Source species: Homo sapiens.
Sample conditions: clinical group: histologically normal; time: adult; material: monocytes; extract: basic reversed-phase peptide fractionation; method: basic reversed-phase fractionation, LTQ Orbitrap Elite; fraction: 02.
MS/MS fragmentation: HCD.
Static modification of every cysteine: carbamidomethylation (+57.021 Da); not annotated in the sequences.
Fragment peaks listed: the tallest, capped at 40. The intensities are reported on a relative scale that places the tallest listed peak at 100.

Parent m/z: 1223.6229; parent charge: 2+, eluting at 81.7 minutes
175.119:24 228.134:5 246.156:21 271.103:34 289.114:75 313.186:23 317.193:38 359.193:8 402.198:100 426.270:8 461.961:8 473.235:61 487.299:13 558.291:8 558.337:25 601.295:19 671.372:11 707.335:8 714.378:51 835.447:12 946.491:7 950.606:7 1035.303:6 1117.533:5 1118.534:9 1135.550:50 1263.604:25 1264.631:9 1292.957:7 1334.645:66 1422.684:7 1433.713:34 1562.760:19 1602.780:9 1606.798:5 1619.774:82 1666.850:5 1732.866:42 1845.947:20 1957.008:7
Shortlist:
1) [Carbamyl]-SSAIAQLLGEVAQGNENYAGIAAR | high, 99%
Molecular formula: C103H168N32O37; Monoisotopic mass: 2445.2248 Da; Share of listed intensity explained: 87%; Bonds covered: 17 of 23; Source protein: Talin-1 (TLN1, Q9Y490); Precursor neutral mass: 2445.231 Da; Residues whose order the peaks leave open: S1-A3, G14-E16, N17-Y18, G20-I21
Peaks accounted for: {"y1": 175.119, "y2": 246.156, "b3-H2O": 271.103, "b3": 289.114, "IAQ internal": 313.186, "y3": 317.193, "b4": 402.198, "IAQL internal": 426.270, "b5": 473.235, "y5": 487.299, "y6": 558.337, "b6": 601.295, "b7": 714.378, "y8": 835.447, "y11-H2O": 1117.533, "y11": 1135.550, "y12": 1263.604, "y13": 1334.645, "y14": 1433.713, "y15": 1562.760, "y16": 1619.774, "y17": 1732.866, "y18": 1845.947}